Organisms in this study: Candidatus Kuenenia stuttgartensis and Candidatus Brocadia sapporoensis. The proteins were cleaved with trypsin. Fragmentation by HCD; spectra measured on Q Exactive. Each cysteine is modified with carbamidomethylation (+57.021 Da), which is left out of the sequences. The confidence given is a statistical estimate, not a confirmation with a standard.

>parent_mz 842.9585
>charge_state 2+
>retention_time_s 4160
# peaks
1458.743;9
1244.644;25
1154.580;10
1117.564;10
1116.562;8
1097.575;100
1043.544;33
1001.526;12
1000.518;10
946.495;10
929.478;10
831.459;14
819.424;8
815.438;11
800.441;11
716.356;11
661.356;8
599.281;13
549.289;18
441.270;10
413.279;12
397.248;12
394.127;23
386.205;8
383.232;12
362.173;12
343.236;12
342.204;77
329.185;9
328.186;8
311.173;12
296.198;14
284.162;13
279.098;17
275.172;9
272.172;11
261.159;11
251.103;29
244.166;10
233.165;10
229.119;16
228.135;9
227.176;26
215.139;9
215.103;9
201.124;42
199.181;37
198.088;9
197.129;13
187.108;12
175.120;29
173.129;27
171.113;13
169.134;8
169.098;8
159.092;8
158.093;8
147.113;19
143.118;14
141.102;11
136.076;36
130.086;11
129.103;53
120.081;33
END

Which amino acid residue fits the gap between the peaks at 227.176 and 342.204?
gap=115.028; residue=aspartate (D); residue mass=115.027

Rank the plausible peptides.
#1 IIDVFPAEQQQQIR	secure

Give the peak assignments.
y9 = 1097.58, b3 = 342.20, a2 = 199.18, immonium F = 120.08, y1 = 175.12, b2 = 227.18, y10 = 1244.64, y9++ = 549.29, a4 = 413.28, int. DVF = 362.17, y8 M+1 = 1001.53, y6 = 800.44, y7 = 929.48, y8 = 1000.52, b4 = 441.27, y12 = 1458.74, int. IDV = 328.19, y1-NH3 = 158.09

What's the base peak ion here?
At m/z 1097.575 the ion is y9, which denotes the last 9 residues (PAEQQQQIR), charge 1+.

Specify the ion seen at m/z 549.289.
Ion: y9++. m/z: 549.289. Corresponds to the last 9 residues (PAEQQQQIR), charge 2+.